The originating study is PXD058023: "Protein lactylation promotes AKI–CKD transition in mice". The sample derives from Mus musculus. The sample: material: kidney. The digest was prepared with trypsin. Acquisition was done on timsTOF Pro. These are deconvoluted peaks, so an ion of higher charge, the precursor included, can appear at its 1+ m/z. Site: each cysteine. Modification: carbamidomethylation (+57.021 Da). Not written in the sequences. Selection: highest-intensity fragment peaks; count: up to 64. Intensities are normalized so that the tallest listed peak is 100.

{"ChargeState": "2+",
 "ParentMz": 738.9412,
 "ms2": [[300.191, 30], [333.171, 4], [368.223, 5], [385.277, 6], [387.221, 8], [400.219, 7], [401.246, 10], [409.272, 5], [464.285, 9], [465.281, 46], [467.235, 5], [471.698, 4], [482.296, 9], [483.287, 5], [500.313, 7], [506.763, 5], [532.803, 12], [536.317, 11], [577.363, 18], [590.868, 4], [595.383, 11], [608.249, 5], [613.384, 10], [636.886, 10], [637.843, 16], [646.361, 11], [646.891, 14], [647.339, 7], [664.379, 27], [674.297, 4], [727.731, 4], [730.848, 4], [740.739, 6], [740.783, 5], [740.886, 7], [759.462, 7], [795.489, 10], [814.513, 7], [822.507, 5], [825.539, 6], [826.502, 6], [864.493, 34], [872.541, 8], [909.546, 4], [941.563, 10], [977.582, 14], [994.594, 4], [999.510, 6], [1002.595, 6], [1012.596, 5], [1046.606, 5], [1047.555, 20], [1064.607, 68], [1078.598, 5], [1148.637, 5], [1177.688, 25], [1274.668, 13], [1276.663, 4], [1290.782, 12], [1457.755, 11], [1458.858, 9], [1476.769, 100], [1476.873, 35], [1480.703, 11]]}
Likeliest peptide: SVLISLK[Lactyl]QAPLVH
Reliability: 90%
Molecular formula: C68H117N17O19; Theoretical neutral mass: 1475.8712 Da; Protein's organism: Mus musculus; Stretches of unproven order: S1-V2, L11-H13
Fragment assignments:
b3	300.191
y3	368.223
int(K[Lactyl]QA)	400.219
y4	465.281
b5-18	482.296
b5	500.313
y9^2+	532.803
y5	536.317
b6-18	595.383
b6	613.384
y11-18^2+	636.886
y6-17	647.339
y6	664.379
b7-18	795.489
y7	864.493
b8	941.563
y8	977.582
b9-18	994.594
b9	1012.596
y9-18	1046.606
y9	1064.607
y10	1177.688
y11	1290.782
parent	1476.873